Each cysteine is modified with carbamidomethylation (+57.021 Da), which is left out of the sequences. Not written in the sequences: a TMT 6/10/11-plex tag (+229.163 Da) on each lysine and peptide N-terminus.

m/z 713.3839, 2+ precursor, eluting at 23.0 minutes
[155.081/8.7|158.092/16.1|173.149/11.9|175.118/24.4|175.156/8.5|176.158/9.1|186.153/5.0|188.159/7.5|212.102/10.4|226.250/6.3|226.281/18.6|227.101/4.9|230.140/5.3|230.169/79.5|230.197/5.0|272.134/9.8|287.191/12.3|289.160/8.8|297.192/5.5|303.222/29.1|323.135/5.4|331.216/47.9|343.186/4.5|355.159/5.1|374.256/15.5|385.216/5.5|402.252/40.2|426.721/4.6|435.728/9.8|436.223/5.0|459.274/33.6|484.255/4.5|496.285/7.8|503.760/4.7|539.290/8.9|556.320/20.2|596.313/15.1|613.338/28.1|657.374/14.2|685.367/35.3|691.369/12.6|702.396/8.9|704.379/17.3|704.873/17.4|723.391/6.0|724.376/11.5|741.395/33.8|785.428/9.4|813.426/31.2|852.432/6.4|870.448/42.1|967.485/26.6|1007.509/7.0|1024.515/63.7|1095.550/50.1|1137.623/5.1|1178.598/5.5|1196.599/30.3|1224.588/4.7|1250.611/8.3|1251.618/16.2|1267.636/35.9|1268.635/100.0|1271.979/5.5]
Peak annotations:
m/z 175.118: y1 +R
m/z 289.160: y3 +GG
m/z 613.338: y7
m/z 741.395: y8 +Q
m/z 435.728: y9++ +E
m/z 484.255: y10++ +P
m/z 1095.550: y12 +AG
m/z 331.216: b1 +T
m/z 402.252: b2 +A
m/z 459.274: b3 +G
m/z 556.320: b4 +P
m/z 685.367: b5 +E
m/z 813.426: b6 +Q
m/z 870.448: b7 +G
m/z 1024.515: b9 +PG
m/z 158.092: y1-NH3
m/z 272.134: y3-NH3
m/z 385.216: y4-NH3
m/z 539.290: y6-NH3
m/z 596.313: y7-NH3
m/z 724.376: y8-NH3
m/z 426.721: y9-H2O++
m/z 503.760: y11-H2O++
m/z 852.432: b7-H2O
m/z 303.222: a1
m/z 374.256: a2
m/z 657.374: a5
m/z 785.428: a6
m/z 704.379: precursor-H2O++
m/z 704.873: precursor-NH3++
m/z 155.081: int GP
m/z 212.102: int GPG
m/z 227.101: int PE
m/z 355.159: int PEQ
m/z 230.169: cleaved tag
Candidates, best first:
#1 TAGPEQGPGLGGR (high)
Mods: only the fixed ones
Formula: C57[13C]4H101N18[15N]O20
Precursor error: -3.0 ppm
Share of listed intensity explained: 66%
Cleavages seen: 10 of 12
Order not fixed by the main ion series: P8-G9

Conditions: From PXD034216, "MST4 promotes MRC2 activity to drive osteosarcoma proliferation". The specimen is from Homo sapiens. Experimental condition: strain: SaOS-2; material: osteosarcoma cells; tmt mix: MST4 overexpression and empty vector control, three replicates each. The digestion used trypsin. MS2 spectra: HCD, acquired on Orbitrap Fusion.